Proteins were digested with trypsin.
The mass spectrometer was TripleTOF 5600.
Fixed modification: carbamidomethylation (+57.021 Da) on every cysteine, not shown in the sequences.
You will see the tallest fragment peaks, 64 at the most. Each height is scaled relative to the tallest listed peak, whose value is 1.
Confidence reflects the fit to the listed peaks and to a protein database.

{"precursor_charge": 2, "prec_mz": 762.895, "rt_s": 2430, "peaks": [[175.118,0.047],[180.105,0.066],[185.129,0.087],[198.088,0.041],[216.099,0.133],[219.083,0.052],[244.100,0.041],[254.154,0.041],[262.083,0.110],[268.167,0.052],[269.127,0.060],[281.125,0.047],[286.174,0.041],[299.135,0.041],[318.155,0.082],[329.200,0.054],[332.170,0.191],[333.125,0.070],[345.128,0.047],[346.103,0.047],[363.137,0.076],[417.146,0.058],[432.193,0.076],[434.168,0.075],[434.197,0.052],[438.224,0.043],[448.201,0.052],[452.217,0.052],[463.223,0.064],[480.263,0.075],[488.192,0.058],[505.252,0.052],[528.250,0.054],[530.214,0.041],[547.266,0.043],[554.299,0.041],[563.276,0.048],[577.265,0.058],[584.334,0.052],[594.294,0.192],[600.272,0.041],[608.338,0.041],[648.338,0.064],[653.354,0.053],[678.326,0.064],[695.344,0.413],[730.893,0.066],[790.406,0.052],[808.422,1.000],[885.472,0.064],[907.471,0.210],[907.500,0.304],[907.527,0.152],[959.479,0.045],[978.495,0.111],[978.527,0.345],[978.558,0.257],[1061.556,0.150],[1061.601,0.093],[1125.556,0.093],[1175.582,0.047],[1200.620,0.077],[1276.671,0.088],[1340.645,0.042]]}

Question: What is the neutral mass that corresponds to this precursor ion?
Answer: By the relation M = (m/z − 1.00728) × 2, M is 1523.775 Da.

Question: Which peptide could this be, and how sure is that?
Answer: LATNM[Oxidation]AVITNFSAR (very strong, 99%)

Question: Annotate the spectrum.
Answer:
808.422: y7
695.344: y6
978.527: y9
907.500: y8
594.294: y5
216.099: TN internal
262.083: NM[Oxidation] internal
1125.556: y10
185.129: b2
434.168: ATNM[Oxidation] internal
480.263: y4
730.893: precursor-64^2
463.223: y4-17
678.326: y6-17
577.265: y5-17
653.354: b7-64
790.406: y7-18
268.167: b3-18
563.276: y10^2
175.118: y1
1175.582: b11-17
1340.645: y12
198.088: TN-18 internal
530.214: b5-17
286.174: b3
600.272: b6-18

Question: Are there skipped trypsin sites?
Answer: No, none.

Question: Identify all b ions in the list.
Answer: b2 and b3.

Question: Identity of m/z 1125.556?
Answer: It is y10 at m/z 1125.556: the last 10 residues (MAVITNFSAR), charge 1+.

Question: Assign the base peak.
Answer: Assignment for m/z 808.422: y7, i.e. the last 7 residues (ITNFSAR), charge 1+.